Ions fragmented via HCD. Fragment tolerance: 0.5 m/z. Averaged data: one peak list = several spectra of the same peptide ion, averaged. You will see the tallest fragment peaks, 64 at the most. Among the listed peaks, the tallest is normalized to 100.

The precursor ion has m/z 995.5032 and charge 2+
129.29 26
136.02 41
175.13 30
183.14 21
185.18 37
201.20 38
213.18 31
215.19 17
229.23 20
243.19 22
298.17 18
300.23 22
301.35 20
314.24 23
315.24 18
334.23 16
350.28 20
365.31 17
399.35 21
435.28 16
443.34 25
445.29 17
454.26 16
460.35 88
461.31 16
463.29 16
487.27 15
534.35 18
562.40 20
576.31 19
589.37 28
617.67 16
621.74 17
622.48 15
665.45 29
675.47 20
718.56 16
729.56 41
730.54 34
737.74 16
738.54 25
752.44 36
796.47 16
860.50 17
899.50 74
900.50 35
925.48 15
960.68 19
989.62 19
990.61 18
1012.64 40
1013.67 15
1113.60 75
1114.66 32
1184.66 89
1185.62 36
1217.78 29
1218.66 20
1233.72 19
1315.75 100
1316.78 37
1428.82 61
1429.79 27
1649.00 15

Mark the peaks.
175.13 -> y1 +R | 460.35 -> y4 +PST | 589.37 -> y5 +E | 752.44 -> y6 +Y | 899.50 -> y7 +F | 1012.64 -> y8 +L | 1113.60 -> y9 +T | 1184.66 -> y10 +A | 1315.75 -> y11 +M | 1428.82 -> y12 +L | 796.47 -> y13++ +Y | 1649.00 -> y14 +G | 213.18 -> b2 +VL | 399.35 -> b4 +EG | 562.40 -> b5 +Y | 675.47 -> b6 +L | 443.34 -> y4-NH3 | 185.18 -> a2 | 314.24 -> a3 | 534.35 -> a5 | 136.02 -> imm. Y | 461.31 -> y4 isotope | 900.50 -> y7 isotope | 1013.67 -> y8 isotope | 1114.66 -> y9 isotope | 1185.62 -> y10 isotope | 1316.78 -> y11 isotope | 1429.79 -> y12 isotope

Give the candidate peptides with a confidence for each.
VLEGYLMATLFYEPSTR [near certain]

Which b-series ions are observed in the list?
b2, b4, b5 and b6.

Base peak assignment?
The signal at m/z 1315.75 is annotated y11: the last 11 residues (MATLFYEPSTR), charge 1+.

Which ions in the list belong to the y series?
y1, y4, y5, y6, y7, y8, y9, y10, y11, y12, y13 and y14.

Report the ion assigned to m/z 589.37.
The peak at m/z 589.37 belongs to y5, i.e. the last 5 residues (EPSTR), charge 1+.